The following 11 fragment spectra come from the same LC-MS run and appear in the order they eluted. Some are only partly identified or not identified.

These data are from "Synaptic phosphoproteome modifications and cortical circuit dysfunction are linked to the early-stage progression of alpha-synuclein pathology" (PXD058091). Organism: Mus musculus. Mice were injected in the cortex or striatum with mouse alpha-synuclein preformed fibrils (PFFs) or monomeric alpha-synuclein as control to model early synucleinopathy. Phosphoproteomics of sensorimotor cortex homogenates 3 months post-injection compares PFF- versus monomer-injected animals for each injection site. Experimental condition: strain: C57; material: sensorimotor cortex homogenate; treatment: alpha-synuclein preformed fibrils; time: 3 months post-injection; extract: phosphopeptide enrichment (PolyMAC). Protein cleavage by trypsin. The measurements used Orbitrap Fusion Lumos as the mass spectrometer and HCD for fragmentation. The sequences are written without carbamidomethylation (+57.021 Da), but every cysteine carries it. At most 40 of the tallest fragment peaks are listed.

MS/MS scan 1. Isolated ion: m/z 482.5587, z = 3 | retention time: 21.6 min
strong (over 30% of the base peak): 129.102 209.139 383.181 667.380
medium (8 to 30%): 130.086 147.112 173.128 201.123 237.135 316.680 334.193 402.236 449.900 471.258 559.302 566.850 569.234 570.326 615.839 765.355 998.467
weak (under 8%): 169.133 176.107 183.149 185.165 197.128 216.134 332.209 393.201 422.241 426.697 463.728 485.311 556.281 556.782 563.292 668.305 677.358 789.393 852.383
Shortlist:
  HVLSGS[+79.9663]PEHFQK: 0.85
  HVLS[+79.9663]GSPEHFQK: 0.15
Same sequence; the site is what is uncertain.
Formula: C61H93N18O21P
Calculated mass: 1444.6500 Da
Intensity explained: 38%
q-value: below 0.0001
Precursor neutral mass: 1444.654 Da
Order not shown by the fragments: H1-V2, L3-S6, P7-E8, F10-Q11
Fragment assignments for the first candidate:
147.112	y1
422.241	y3
559.302	y4
393.201	y6(2+)
237.135	b2
129.102	y1-H2O
130.086	y1-NH3
998.467	y9-H3PO4
556.281	y10-H3PO4(2+)
332.209	b3-H2O
563.292	b6-H3PO4
789.393	b8-H3PO4
463.728	b9-H3PO4(2+)
209.139	a2
449.900	parent-H3PO4(3+)
556.782	y10-H3PO4(2+) M+1

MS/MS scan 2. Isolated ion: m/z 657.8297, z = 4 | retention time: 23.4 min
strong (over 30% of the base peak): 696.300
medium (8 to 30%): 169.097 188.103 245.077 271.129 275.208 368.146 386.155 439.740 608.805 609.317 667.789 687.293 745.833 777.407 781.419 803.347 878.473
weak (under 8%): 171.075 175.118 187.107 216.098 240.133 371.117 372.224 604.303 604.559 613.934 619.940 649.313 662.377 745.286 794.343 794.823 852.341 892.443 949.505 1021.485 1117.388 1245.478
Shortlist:
  NTPAASTTQLKSS[+79.9663]PSKAPPSGPAPAGK: 0.30
  NTPAASTTQLKS[+79.9663]SPSKAPPSGPAPAGK: 0.05
  NTPAASTTQLKSSPS[+79.9663]KAPPSGPAPAGK: 0.05
  NTPAAS[+79.9663]TTQLKSSPSKAPPSGPAPAGK: 0.05
Same sequence; the site is what is uncertain.
Precursor neutral mass: 2627.290 Da
Fragment assignments for the first candidate:
372.224	y4
781.419	y9
878.473	y10
439.740	y10(2+)
949.505	y11
216.098	b2
187.107	y2-NH3
188.103	a2

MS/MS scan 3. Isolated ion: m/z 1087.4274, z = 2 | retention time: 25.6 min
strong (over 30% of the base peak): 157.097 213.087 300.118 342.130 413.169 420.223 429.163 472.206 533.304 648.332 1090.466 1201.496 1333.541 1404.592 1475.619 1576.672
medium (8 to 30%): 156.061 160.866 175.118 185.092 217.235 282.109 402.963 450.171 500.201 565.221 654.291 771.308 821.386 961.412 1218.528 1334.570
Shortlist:
  SPDEATAADQES[+79.9663]EDDLSASR: 0.99
Formula: C81H129N24O44P
Calculated mass: 2172.8332 Da
Intensity explained: 79%
Precursor neutral mass: 2172.840 Da
Order not shown by the fragments: S1-P2, T6-D14, S17-S19
Fragment assignments:
175.118	y1
420.223	y4
533.304	y5
648.332	y6
185.092	b2
300.118	b3
429.163	b4
500.201	b5
961.412	y9-H3PO4
1090.466	y10-H3PO4
1218.528	y11-H3PO4
1333.541	y12-H3PO4
1404.592	y13-H3PO4
1475.619	y14-H3PO4
1576.672	y15-H3PO4
282.109	b3-H2O
157.097	a2
472.206	a5
213.087	int. PD
342.130	int. PDE
413.169	int. PDEA

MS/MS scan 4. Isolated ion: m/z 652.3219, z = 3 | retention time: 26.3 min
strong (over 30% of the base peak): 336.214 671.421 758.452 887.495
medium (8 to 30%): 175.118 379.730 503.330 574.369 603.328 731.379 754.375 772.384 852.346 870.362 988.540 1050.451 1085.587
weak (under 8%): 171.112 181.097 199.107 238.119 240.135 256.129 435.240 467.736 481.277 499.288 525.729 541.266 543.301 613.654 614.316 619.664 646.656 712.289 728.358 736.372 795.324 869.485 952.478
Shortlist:
  KSTS[+79.9663]IDTGPTESPASLKR: 0.40
  KS[+79.9663]TSIDTGPTESPASLKR: 0.35
  KST[+79.9663]SIDTGPTESPASLKR: 0.20
Same sequence; the site is what is uncertain.
Precursor neutral mass: 1953.944 Da
Fragment assignments for the first candidate:
175.118	y1
503.330	y4
574.369	y5
671.421	y6
336.214	y6(2+)
758.452	y7
379.730	y7(2+)
887.495	y8
988.540	y9
1085.587	y10
543.301	y10(2+)
712.289	b6
870.362	b8
869.485	y8-H2O
199.107	b2-NH3
499.288	b5-H3PO4
614.316	b6-H3PO4
795.324	b7-H2O
772.384	b8-H3PO4
852.346	b8-H2O
1050.451	b10-H2O
525.729	b10-H2O(2+)
619.664	parent-H3PO4(3+)
238.119	int. TGP-H2O
256.129	int. TGP

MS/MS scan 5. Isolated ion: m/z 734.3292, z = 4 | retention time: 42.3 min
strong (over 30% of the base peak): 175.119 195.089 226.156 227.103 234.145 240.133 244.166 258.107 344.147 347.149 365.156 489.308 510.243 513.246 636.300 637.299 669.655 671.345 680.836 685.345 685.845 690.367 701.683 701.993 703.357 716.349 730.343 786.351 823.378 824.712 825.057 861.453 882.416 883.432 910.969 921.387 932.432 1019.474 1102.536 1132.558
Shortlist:
  HGST[+79.9663]PPGDNKDVEDSSVIHYDDAAISK: 0.60
  HGS[+79.9663]TPPGDNKDVEDSSVIHYDDAAISK: 0.30
Same sequence; the site is what is uncertain.
Precursor neutral mass: 2933.288 Da
Fragment assignments for the first candidate:
234.145	y2
489.308	y5
882.416	y8
1019.474	y9
510.243	y9(2+)
1132.558	y10
703.357	y13(2+)
932.432	y17(2+)
824.712	y23(3+)
195.089	b2
365.156	b4-H3PO4
258.107	int. DAA
344.147	int. DVE

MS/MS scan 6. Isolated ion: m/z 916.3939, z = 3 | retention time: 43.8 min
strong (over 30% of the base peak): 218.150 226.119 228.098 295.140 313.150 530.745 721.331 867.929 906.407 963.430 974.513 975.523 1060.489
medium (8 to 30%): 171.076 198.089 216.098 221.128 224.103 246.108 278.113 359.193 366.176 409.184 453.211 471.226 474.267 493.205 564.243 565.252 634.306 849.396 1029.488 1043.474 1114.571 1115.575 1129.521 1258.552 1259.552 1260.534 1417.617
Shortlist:
  QSPQSASLTFGEGTES[+79.9663]PGGQSCQQAK: 0.60
  QS[+79.9663]PQSASLTFGEGTESPGGQSCQQAK: 0.10
  QSPQSAS[+79.9663]LTFGEGTESPGGQSCQQAK: 0.10
  QSPQS[+79.9663]ASLTFGEGTESPGGQSCQQAK: 0.05
Same sequence; the site is what is uncertain.
Precursor neutral mass: 2746.160 Da
Fragment assignments for the first candidate:
218.150	y2
474.267	y4
721.331	y6
849.396	y7
906.407	y8
963.430	y9
1060.489	y10
530.745	y10(2+)
216.098	b2
313.150	b3
565.252	y11-H3PO4(2+)
1258.552	y12-H3PO4
198.089	b2-H2O
295.140	b3-H2O
1029.488	b10-H2O
226.119	int. PQ
228.098	int. SAS-H2O
246.108	int. SAS
359.193	int. SASL
1259.552	y12-H3PO4 M+1

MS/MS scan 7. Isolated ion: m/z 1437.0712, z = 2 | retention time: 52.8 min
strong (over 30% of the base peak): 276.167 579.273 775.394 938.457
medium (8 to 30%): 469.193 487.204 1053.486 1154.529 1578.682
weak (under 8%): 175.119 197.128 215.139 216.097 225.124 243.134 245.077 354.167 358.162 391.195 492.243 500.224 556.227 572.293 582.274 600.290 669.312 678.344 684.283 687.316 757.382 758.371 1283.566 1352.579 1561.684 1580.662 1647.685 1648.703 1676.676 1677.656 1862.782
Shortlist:
  EIEDLSQSQS[+79.9663]PES[+79.9663]ETDYPVSTDTR: 0.65
  EIEDLSQS[+79.9663]QSPES[+79.9663]ETDYPVSTDTR: 0.30
Same sequence; the site is what is uncertain.
Precursor neutral mass: 2872.128 Da
Fragment assignments for the first candidate:
175.119	y1
276.167	y2
391.195	y3
492.243	y4
579.273	y5
678.344	y6
775.394	y7
938.457	y8
1053.486	y9
1154.529	y10
1283.566	y11
1676.676	y14
243.134	b2
487.204	b4
600.290	b5
687.316	b6
757.382	y7-H2O
758.371	y7-NH3
1578.682	y14-H3PO4
225.124	b2-H2O
354.167	b3-H2O
469.193	b4-H2O
582.274	b5-H2O
669.312	b6-H2O
215.139	a2
572.293	a5
197.128	int. PV
216.097	int. SQ
245.077	int. ED
358.162	int. IED

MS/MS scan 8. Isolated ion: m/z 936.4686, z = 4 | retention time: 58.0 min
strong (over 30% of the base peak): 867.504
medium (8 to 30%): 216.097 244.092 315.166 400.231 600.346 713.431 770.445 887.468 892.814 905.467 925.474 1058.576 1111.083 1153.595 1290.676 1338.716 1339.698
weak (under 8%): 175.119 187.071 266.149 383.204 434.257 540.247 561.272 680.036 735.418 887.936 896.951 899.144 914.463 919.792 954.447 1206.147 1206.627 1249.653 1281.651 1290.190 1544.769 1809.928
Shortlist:
  GEGVSQVGPGTPPAPES[+79.9663]PRKPISGVQGNDPGISLPQR: 0.85
Formula: C157H257N48O56P
Calculated mass: 3741.8476 Da
Intensity explained: 65%
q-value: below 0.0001
Precursor neutral mass: 3741.845 Da
Order not shown by the fragments: G1-E2, V4-T11, P12-S17, P18-V25, G27-D29, S33-L34, P35-Q36
Fragment assignments:
175.119	y1
400.231	y3
600.346	y5
713.431	y6
770.445	y7
867.504	y8
434.257	y8(2+)
1153.595	y11
1281.651	y12
1058.576	y20(2+)
925.474	y26(3+)
187.071	b2
244.092	b3
383.204	y3-NH3
1206.147	y23-H3PO4(2+)
1290.190	y25-H3PO4(2+)
1338.716	y26-H3PO4(2+)
540.247	b6-H2O
216.097	a3
266.149	int. PPA
315.166	int. VSQ

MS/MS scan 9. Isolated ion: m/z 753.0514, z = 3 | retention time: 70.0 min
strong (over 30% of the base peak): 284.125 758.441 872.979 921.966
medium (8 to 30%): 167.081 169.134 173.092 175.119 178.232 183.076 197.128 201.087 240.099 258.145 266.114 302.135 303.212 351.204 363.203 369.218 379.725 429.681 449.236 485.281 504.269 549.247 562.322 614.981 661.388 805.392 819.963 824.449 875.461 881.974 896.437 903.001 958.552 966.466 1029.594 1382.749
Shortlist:
  EATLPPVS[+79.9663]PPKAALSVDEVEK: 0.90
Formula: C97H162N23O36P
Calculated mass: 2256.1290 Da
Intensity explained: 36%
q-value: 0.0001
Precursor neutral mass: 2256.132 Da
Order not shown by the fragments: E1-A2, P5-S8, P9-L14, S15-D17, E18-K21
Fragment assignments:
504.269	y4
805.392	y7
1382.749	y13
921.966	y17(2+)
201.087	b2
302.135	b3
258.145	y2-H2O
824.449	y16-H3PO4(2+)
872.979	y17-H3PO4(2+)
183.076	b2-H2O
284.125	b3-H2O
173.092	a2

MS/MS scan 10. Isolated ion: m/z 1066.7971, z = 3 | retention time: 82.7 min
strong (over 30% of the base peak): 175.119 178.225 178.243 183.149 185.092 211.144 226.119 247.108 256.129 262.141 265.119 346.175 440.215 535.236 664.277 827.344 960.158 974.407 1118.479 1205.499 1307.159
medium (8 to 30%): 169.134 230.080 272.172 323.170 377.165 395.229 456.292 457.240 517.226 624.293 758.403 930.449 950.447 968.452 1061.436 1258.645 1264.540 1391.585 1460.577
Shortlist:
  YTVPLPSPVQDSENLS[+79.9663]GESGSFYEGTDDK: 0.75
  YTVPLPS[+79.9663]PVQDSENLSGESGSFYEGTDDK: 0.05
Same sequence; the site is what is uncertain.
Precursor neutral mass: 3197.369 Da
Fragment assignments for the first candidate:
262.141	y2
377.165	y3
535.236	y5
664.277	y6
827.344	y7
974.407	y8
1061.436	y9
1118.479	y10
1205.499	y11
1391.585	y13
265.119	b2
758.403	b7
517.226	y5-H2O
1460.577	y14-H3PO4
247.108	b2-H2O
346.175	b3-H2O
183.149	int. PL-CO
185.092	int. PS
211.144	int. PL
395.229	int. PLPS
440.215	int. PVQD

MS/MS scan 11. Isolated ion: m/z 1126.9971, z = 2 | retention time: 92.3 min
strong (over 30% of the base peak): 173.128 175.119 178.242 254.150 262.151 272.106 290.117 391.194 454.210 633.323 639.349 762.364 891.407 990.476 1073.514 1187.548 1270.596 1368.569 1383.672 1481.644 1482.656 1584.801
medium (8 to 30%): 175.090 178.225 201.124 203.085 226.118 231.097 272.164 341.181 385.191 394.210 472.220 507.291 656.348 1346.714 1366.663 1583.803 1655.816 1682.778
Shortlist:
  AMSIASILT[+79.9663]NT[+79.9663]VEELEESR: 0.95
Formula: C87H151N23O40P2S
Calculated mass: 2251.9685 Da
Intensity explained: 57%
Precursor neutral mass: 2251.980 Da
Order not shown by the fragments: A1-M2, I4-T11, L15-E16
Fragment assignments:
175.119	y1
262.151	y2
391.194	y3
633.323	y5
762.364	y6
891.407	y7
990.476	y8
203.085	b2
290.117	b3
1073.514	y9-H3PO4
1187.548	y10-H3PO4
1368.569	y11-H3PO4
1481.644	y12-H3PO4
272.106	b3-H2O
385.191	b4-H2O
656.348	b7-H2O
175.090	a2
173.128	int. SI-CO
201.124	int. SI
1482.656	y12-H3PO4 M+1